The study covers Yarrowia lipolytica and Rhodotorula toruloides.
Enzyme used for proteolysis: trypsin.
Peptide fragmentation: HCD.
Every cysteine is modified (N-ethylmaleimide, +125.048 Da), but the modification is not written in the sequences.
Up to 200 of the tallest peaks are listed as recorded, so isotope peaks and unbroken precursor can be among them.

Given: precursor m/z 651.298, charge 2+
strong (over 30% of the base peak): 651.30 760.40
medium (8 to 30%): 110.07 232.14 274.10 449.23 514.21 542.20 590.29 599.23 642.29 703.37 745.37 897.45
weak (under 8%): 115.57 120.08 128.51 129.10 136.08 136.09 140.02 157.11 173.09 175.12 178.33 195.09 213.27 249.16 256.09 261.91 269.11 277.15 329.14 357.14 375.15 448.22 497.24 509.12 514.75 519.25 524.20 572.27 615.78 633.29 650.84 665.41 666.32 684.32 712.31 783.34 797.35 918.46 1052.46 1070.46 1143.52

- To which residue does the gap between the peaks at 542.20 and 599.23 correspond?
  Peak-to-peak difference 57.03; matches glycine (G), residue mass 57.02.

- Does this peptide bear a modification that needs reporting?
  Modifications to report: none.

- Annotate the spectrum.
  175.12 → y1
232.14 → y2
448.22 → y4
519.25 → y5
590.29 → y6
703.37 → y7
760.40 → y8
897.45 → y9
449.23 → y9²⁺
514.75 → y10²⁺
1143.52 → y11
572.27 → y11²⁺
615.78 → y12²⁺
274.10 → b3
542.20 → b5
599.23 → b6
712.31 → b7
783.34 → b8
1070.46 → b11
157.11 → y1-H2O
256.09 → b3-H2O
524.20 → b5-H2O
1052.46 → b11-H2O
514.21 → a5
684.32 → a7
642.29 → precursor-H2O²⁺
651.30 → precursor²⁺
173.09 → int(AT)
195.09 → int(HG)
269.11 → int(MH)
110.07 → immonium H

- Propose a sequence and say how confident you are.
  ASDMHGIAATDGR - 0.99

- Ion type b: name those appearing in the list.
  b3, b5, b6, b7, b8 and b11.

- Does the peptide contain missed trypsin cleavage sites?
  No.